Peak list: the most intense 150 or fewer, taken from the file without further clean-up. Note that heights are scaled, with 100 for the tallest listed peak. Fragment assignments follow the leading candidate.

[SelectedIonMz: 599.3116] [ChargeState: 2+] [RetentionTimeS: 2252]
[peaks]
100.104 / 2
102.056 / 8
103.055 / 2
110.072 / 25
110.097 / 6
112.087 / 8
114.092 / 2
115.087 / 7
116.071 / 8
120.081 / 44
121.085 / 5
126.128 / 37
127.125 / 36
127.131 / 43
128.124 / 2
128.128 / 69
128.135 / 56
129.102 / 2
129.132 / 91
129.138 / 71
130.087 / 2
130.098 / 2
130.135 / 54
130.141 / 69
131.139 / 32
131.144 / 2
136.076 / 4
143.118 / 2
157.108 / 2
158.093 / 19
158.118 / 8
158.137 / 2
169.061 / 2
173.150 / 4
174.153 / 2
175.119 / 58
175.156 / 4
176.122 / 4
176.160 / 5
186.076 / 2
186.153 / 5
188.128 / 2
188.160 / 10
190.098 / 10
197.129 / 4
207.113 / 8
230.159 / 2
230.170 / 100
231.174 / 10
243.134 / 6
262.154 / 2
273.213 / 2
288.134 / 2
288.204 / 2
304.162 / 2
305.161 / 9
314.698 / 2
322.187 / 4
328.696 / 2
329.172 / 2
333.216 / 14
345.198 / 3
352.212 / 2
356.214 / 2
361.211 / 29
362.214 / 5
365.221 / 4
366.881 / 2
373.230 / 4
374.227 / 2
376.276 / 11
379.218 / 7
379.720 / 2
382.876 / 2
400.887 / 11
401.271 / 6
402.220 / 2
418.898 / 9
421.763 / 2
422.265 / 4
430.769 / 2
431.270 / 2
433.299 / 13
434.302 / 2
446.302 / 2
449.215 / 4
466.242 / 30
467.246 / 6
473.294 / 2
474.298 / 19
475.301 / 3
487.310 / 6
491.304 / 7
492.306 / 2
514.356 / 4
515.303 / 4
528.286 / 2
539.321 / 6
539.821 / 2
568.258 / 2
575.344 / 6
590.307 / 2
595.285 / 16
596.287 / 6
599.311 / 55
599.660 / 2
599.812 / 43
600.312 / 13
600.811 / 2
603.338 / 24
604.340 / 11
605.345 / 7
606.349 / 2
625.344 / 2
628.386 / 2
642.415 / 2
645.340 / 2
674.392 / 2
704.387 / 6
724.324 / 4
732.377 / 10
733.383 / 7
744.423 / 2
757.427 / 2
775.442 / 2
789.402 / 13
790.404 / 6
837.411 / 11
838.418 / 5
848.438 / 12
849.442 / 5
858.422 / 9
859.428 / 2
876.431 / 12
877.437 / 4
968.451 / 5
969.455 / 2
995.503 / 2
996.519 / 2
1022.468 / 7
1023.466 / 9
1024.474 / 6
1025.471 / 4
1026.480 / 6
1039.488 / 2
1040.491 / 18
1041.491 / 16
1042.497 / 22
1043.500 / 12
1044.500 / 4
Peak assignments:
102.06 Imm-E
112.09 Imm-R-NH3
120.08 Imm-F
121.09 Imm-F isotope
126.13 tag reporter
127.13 tag reporter
127.13 tag reporter
128.12 tag reporter
128.13 tag reporter
128.14 tag reporter
129.13 tag reporter
129.14 tag reporter
130.14 tag reporter
130.14 tag reporter
131.14 tag reporter
131.14 tag reporter
157.11 y1-H2O
158.09 y1-NH3
175.12 y1
176.12 y1 isotope
230.17 intact tag
231.17 intact tag isotope
243.13 int(LE)
305.16 y2-NH3
322.19 y2
333.22 a1
361.21 b1
362.21 b1 isotope
446.30 a2
449.22 y4-NH3
466.24 y4
467.25 y4 isotope
474.30 b2
475.30 b2 isotope
575.34 a3
590.31 precursor-H2O++
595.29 y5
596.29 y5 isotope
599.31 precursor++
599.81 precursor++ isotope
600.31 precursor++ 2nd isotope
600.81 precursor++ 3rd isotope
603.34 b3
604.34 b3 isotope
605.35 b3 2nd isotope
606.35 b3 3rd isotope
704.39 a4
724.32 y6
732.38 b4
733.38 b4 isotope
789.40 b5
790.40 b5 isotope
837.41 y7
838.42 y7 isotope
848.44 a6
849.44 a6 isotope
858.42 b6-H2O
859.43 b6-H2O isotope
876.43 b6
877.44 b6 isotope
Best candidate: [+229.1629]-MLEEGSFR (prob. 0.99)
Modifications: a TMT 6/10/11-plex tag on the N-terminus
Theoretical neutral mass: 1196.6062 Da
Intensity explained: 75%
Bond coverage: 7 of 7
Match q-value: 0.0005
Residues the ladder does not order: none

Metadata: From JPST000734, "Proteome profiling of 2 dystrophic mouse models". The biological material was derived from Mus musculus. Experimental condition: strain: C57BL/6 background; material: tibialis anterior muscle; health: mixed: healthy and Duchenne muscular dystrophy models; multiplexed genotypes: wild type, mdx, mdx52 (3 mice each); fraction: IEF fraction 49. The proteins were cleaved with trypsin. Fragmentation: HCD; instrument: Q Exactive.